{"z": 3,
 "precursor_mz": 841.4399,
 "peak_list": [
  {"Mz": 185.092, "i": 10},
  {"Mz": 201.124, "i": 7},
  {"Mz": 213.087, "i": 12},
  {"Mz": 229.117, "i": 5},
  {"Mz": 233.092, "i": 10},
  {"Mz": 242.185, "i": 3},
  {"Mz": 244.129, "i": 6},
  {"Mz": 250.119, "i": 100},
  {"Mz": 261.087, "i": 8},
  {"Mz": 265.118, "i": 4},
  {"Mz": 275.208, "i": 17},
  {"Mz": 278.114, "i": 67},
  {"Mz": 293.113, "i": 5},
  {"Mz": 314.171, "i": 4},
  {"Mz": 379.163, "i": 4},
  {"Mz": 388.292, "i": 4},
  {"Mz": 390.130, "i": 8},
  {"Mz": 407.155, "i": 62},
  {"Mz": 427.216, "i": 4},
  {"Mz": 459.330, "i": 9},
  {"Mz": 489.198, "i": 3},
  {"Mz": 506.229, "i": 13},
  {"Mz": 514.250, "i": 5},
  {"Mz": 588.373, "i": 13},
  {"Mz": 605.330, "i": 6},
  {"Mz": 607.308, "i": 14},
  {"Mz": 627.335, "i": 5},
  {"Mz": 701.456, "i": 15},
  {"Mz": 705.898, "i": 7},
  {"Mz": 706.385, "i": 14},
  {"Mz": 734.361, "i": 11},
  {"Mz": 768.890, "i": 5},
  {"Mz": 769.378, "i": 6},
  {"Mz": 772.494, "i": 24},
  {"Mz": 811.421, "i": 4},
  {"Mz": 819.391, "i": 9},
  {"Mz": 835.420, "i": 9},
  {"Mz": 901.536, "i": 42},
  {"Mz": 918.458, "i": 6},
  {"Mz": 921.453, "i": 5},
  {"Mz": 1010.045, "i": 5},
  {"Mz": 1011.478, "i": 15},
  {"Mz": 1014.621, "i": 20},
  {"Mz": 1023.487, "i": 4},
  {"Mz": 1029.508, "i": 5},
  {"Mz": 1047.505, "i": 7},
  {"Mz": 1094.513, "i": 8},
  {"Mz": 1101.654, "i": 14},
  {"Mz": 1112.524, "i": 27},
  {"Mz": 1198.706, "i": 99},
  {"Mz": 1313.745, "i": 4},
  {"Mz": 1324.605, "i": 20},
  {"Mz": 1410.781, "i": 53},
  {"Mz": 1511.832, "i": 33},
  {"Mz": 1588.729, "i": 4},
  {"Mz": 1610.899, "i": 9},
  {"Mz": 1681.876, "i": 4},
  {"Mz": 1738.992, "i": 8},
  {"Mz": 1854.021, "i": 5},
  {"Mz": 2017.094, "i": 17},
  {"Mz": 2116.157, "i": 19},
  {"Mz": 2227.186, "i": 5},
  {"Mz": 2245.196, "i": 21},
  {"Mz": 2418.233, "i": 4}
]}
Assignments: internal PS 185.09; internal VT 201.12; internal PD 213.09; internal EV 229.12; internal IK 242.19; internal DK 244.13; a2 250.12; b2-NH3 261.09; internal YE-CO 265.12; y2 275.21; b2 278.11; internal YE 293.11; internal IEA 314.17; a3 379.16; y3 388.29; b3-NH3 390.13; b3 407.16; internal PSIE 427.22; y4 459.33; b4-NH3 489.20; b4 506.23; y5 588.37; y6 701.46; y13^2+ 705.90; y7 772.49; y8 901.54; b8 1011.48; y9 1014.62; b18-H2O^2+ 1023.49; b9-H2O 1094.51; y10 1101.65; b9 1112.52; y11 1198.71; b11 1324.61; y13 1410.78; y14 1511.83; y15 1610.90; y16 1738.99; y17 1854.02; y18 2017.09; y19 2116.16; y20-H2O 2227.19; y20 2245.20
Likeliest peptide: NYEVYDKVTPDPSIEAIEAIKK
Est. probability: 0.99
Calculated monoisotopic mass: 2521.2952 Da
Precursor error: +1.1 ppm
Source protein: Putative iron-containing alcohol dehydrogenase (NVIE_027580, A0A060HPH1)
Organism: Nitrososphaera viennensis
Residues the ladder does not order: N1-Y2, P10-D11

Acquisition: Derived from Nitrososphaera viennensis EN76. Sample details: strain: EN76; material: cells; treatment: copper limitation (TETA chelator); time: 13 days; extract: TRIzol protein extract. Proteins were subjected to digestion with trypsin. Mass spectrometer used: Q Exactive Plus. Peaks come from MaxQuant's processed lists, in which most multiply charged fragments are given as 1+.